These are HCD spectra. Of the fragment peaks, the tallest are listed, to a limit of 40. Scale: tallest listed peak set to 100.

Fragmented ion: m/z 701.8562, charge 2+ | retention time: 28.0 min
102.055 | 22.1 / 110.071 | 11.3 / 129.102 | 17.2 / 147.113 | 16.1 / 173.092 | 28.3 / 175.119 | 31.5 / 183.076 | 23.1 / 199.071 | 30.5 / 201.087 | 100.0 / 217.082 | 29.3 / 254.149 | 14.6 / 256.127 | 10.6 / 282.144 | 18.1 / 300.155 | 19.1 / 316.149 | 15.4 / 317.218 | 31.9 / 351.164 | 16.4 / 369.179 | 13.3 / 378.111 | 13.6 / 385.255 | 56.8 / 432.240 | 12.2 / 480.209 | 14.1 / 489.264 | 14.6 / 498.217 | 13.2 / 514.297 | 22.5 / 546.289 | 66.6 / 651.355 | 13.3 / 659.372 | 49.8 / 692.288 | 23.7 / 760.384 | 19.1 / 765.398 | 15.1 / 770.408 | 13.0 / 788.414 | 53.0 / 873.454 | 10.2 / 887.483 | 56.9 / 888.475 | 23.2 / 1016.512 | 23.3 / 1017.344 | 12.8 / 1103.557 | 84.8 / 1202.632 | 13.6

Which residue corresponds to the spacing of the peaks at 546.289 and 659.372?
A residue mass of 113.084, that of leucine or isoleucine (L/I), matches the observed gap of 113.083.

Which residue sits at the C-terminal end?
K, that is, lysine.

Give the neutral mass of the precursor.
1401.698 Da, found by subtracting 1.00728 from the m/z and multiplying the difference by 2.

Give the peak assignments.
102.055 a(1)+, 129.102 y(1)-H2O+, 147.113 y(1)+, 173.092 a(2)+, 183.076 b(2)-H2O+, 199.071 internal-SE-H2O, 201.087 b(2)+, 217.082 internal-SE, 282.144 b(3)-H2O+, 300.155 b(3)+, 316.149 internal-VSE, 317.218 y(3)+, 369.179 b(4)-H2O+, 432.240 y(4)+, 489.264 y(5)+, 498.217 b(5)-H2O+, 546.289 y(6)+, 659.372 y(7)+, 770.408 y(8)-H2O+, 788.414 y(8)+, 887.483 y(9)+, 1103.557 y(11)+, 1202.632 y(12)+

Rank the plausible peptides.
#1 EAVSEVELGGN[Deamidated]GLK	99%

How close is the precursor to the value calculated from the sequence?
With a calculated m/z of 701.8566, the error comes to -0.6 ppm.

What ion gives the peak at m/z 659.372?
The peak at m/z 659.372 belongs to y(7)+, i.e. the last 7 residues (LGGNGLK), charge 1+.